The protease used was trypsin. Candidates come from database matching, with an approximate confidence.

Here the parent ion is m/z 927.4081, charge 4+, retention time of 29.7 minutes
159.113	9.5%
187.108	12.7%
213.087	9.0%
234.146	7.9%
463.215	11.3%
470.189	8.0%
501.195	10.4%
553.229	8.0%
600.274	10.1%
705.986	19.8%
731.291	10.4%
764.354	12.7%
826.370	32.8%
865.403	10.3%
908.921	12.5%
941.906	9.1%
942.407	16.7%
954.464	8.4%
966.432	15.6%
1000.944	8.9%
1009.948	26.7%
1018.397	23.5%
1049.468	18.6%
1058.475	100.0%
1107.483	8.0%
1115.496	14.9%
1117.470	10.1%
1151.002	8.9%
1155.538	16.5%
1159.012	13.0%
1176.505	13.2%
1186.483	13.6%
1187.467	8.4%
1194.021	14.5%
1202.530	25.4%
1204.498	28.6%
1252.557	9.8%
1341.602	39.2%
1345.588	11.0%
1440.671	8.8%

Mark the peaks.
234.146 y2 | 463.215 y4 | 600.274 y5 | 826.370 y7 | 954.464 y8 | 1155.538 y10 | 1341.602 y12 | 1440.671 y13 | 764.354 y14 2+ | 865.403 y16 2+ | 908.921 y17 2+ | 966.432 y18 2+ | 1009.948 y19 2+ | 1058.475 y20 2+ | 705.986 y20 3+ | 1115.496 y21 2+ | 1159.012 y22 2+ | 1202.530 y23 2+ | 187.108 b2 | 1204.498 b12 | 1000.944 y19-H2O 2+ | 1049.468 y20-H2O 2+ | 1194.021 y23-NH3 2+ | 1186.483 b12-H2O | 1187.467 b12-NH3 | 159.113 a2 | 1176.505 a12 | 213.087 int. PD

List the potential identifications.
VSPDTSSENTGEVSSNPSDSTTSVGESNKPEHNDSK
Confidence: confident

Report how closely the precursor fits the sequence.
By calculation the m/z is 927.4072, which means an error of +0.9 ppm.